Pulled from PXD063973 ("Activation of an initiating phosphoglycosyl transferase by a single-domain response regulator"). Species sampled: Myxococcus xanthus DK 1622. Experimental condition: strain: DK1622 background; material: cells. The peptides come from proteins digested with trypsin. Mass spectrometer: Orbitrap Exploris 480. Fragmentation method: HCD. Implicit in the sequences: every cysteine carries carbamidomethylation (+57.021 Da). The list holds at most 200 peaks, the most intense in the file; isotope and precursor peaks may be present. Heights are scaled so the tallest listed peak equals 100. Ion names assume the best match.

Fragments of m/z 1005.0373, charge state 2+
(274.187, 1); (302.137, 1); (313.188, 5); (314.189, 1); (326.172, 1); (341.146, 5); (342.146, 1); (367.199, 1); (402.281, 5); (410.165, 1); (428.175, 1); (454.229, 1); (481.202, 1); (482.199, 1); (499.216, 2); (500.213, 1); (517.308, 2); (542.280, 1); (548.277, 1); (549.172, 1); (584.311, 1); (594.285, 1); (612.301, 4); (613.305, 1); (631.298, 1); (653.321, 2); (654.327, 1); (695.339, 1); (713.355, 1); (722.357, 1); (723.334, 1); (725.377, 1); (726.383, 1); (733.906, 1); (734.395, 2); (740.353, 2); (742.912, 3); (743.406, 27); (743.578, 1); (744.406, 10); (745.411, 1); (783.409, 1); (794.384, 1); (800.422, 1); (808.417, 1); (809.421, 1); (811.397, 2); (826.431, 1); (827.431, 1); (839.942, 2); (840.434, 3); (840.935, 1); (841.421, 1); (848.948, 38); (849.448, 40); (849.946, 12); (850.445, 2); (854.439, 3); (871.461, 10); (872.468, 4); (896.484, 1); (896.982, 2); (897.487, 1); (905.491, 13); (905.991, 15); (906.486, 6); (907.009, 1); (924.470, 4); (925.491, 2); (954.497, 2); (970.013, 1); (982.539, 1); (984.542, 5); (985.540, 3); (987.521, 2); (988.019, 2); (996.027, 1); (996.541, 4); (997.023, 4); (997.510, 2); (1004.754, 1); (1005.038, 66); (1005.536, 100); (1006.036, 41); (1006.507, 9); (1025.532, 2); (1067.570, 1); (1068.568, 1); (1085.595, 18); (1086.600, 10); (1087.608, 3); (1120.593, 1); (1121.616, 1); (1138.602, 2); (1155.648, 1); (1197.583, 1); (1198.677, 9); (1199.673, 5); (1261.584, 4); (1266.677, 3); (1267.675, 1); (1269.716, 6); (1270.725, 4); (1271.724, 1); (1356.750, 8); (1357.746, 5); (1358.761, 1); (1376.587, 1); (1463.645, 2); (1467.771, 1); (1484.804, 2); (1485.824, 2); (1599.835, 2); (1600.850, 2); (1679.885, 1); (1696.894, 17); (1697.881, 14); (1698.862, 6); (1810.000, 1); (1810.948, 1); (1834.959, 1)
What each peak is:
  274.19 y(2)
  313.19 b(3)
  314.19 b(3) iso1
  326.17 int(LPD)
  341.15 int(PDQ)
  342.15 int(PDQ) iso1
  402.28 y(3)
  428.18 int(PDQS)
  454.23 int(QLPD)
  499.22 int(PDQSA)
  517.31 y(4)
  612.30 int(PDQSAI)
  613.31 int(PDQSAI) iso1
  653.32 b(6)
  654.33 b(6) iso1
  722.36 b(7)-H2O
  723.33 b(7)-NH3
  726.38 y(6)-NH3
  733.91 y(13)-H2O 2+
  734.40 y(13)-NH3 2+
  740.35 b(7)
  742.91 y(13) 2+
  743.41 y(6)
  744.41 y(6) iso1
  745.41 y(6) iso2
  800.42 y(14) 2+
  811.40 b(8)
  839.94 y(15)-H2O 2+
  840.43 y(15)-NH3 2+
  840.94 y(15)-NH3 2+ iso1
  848.95 y(15) 2+
  849.45 y(15) 2+ iso1
  849.95 y(15) 2+ iso2
  850.45 y(15) 2+ iso3
  854.44 y(7)-NH3
  871.46 y(7)
  872.47 y(7) iso1
  896.48 y(16)-H2O 2+
  896.98 y(16)-NH3 2+
  897.49 y(16)-NH3 2+ iso1
  905.49 y(16) 2+
  905.99 y(16) 2+ iso1
  906.49 y(16) 2+ iso2
  924.47 b(9)
  984.54 y(8)
  985.54 y(8) iso1
  996.03 precursor-H2O 2+
  996.54 precursor-NH3 2+
  1005.04 precursor 2+
  1005.54 precursor 2+ iso1
  1006.04 precursor 2+ iso2
  1025.53 b(10)
  1067.57 y(9)-H2O
  1068.57 y(9)-NH3
  1085.60 y(9)
  1086.60 y(9) iso1
  1087.61 y(9) iso2
  1120.59 b(11)-H2O
  1138.60 b(11)
  1198.68 y(10)
  1199.67 y(10) iso1
  1266.68 b(12)
  1267.68 b(12) iso1
  1269.72 y(11)
  1270.73 y(11) iso1
  1271.72 y(11) iso2
  1356.75 y(12)
  1357.75 y(12) iso1
  1358.76 y(12) iso2
  1467.77 y(13)-NH3
  1484.80 y(13)
  1599.84 y(14)
  1600.85 y(14) iso1
  1679.89 y(15)-NH3
  1696.89 y(15)
  1810.00 y(16)
  1834.96 b(17)
Sequences that fit:
- AQLPDQSAITLQPEDKVR: 0.99
PTMs: none; Calculated mass: 2008.0589 Da; Precursor mass error: +0.6 ppm; Bonds covered: 15 of 17; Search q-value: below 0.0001; Species: Myxococcus xanthus; Measured neutral mass: 2008.060 Da; Order not shown by the fragments: A1-Q2, P13-E14